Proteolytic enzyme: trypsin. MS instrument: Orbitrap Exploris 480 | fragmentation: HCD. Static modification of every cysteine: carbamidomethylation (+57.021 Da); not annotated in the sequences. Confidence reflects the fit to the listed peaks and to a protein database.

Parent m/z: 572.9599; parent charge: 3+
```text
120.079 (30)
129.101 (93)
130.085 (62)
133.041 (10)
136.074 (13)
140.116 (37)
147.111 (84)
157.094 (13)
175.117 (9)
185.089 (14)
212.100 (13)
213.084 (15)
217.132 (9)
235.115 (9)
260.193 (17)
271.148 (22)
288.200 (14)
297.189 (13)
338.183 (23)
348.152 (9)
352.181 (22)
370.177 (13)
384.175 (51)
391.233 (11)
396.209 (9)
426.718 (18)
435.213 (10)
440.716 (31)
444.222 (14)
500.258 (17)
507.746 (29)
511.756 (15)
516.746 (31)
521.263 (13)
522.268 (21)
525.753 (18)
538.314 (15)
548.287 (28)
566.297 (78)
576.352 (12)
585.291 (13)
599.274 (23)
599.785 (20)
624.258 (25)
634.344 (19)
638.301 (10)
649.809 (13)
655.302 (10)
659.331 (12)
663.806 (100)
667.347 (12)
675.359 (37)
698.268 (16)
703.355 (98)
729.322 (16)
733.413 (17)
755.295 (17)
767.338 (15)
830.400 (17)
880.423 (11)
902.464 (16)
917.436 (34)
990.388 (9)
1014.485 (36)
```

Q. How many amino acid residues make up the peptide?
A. 14 residues in total.

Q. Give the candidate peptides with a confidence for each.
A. RNPPTHPSYFEMIK
Confidence: high, 90%

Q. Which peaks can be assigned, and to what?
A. 120.079 [imm F], 129.101 [y1-18], 130.085 [y1-17], 136.074 [imm Y], 147.111 [y1], 157.094 [internal-PS-28], 185.089 [internal-PS], 212.100 [internal-NP], 235.115 [internal-HP], 260.193 [y2], 271.148 [b2], 348.152 [internal-PSY], 352.181 [b6^2], 391.233 [y3], 435.213 [b8-18^2], 444.222 [b8^2], 507.746 [y8^2], 516.746 [b9-18^2], 525.753 [b9^2], 548.287 [b5-18], 566.297 [b5], 624.258 [internal-PSYFE], 663.806 [b11^2], 675.359 [a6], 703.355 [b6], 729.322 [b12^2], 755.295 [internal-PSYFEM], 830.400 [y6], 917.436 [y7], 1014.485 [y8]